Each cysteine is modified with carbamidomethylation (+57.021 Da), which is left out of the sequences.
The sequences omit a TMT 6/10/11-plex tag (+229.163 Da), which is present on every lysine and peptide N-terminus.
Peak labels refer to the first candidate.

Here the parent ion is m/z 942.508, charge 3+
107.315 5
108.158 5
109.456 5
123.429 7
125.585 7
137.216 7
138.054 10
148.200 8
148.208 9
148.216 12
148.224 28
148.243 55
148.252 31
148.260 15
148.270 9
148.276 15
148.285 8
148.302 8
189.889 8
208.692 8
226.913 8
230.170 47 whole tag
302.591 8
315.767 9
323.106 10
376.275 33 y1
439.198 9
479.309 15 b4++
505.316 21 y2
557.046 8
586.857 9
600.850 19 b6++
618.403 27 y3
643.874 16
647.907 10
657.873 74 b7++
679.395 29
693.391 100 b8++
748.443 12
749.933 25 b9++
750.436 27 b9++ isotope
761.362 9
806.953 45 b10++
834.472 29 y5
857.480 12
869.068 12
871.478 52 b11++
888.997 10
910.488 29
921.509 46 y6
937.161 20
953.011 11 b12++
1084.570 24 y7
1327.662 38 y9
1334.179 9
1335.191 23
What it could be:
1. QIKENENAINEYSSELEK (0.98)
Chemical formula: C114[13C]12H204N27[15N]3O42; Theoretical neutral mass: 2824.5063 Da; Cleavages seen: 12 of 17; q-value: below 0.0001; Source protein: Fibrinogen beta chain (FGB, A0ABI7Z0Z5); Stretches of unproven order: Q1-E4, N5-E6, S14-E15

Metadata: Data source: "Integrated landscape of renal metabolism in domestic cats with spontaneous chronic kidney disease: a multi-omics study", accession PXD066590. The sample was obtained from Felis catus. The sample: material: kidney cortex. Protease used: trypsin. MS instrument: Orbitrap Fusion Lumos.